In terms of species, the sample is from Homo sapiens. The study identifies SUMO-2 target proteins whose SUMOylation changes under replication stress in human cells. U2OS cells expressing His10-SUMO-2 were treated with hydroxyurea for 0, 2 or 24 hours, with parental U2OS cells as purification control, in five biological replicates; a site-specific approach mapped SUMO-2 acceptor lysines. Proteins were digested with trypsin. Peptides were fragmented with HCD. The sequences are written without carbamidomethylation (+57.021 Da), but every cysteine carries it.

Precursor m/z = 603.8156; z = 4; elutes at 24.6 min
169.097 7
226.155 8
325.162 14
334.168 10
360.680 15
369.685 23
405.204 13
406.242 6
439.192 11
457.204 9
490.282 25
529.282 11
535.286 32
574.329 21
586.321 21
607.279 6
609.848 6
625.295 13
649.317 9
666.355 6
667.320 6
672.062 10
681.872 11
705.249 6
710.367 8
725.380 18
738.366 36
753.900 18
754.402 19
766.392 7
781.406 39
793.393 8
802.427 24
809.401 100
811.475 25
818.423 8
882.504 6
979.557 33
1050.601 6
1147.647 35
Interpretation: [Carbamyl]-THRGATAAPGSGSAPAPAPKPEAAAK
ID confidence: very high
Mods: carbamylation on the N-terminus
Monoisotopic mass: 2411.2306 Da
Precursor mass error: +1.1 ppm
Bonds covered: 12 of 25
Taxon: Homo sapiens
Neutral mass: 2411.233 Da
Assigned peaks:
169.097  internal AP
226.155  internal PK
325.162  b6-18(2+)
334.168  b6(2+)
360.680  b7-18(2+)
369.685  b7(2+)
405.204  b8(2+)
406.242  y8(2+)
457.204  internal PGSGSA
490.282  y10(2+)
535.286  y18(3+)
574.329  y12(2+)
586.321  y6
609.848  y13(2+)
649.317  b6-18
681.872  y15(2+)
710.367  a7
738.366  b7
753.900  y17(2+)
754.402  y17(2+) M+1
781.406  a8
802.427  y18(2+)
809.401  b8
811.475  y8
882.504  y9
979.557  y10
1050.601  y11
1147.647  y12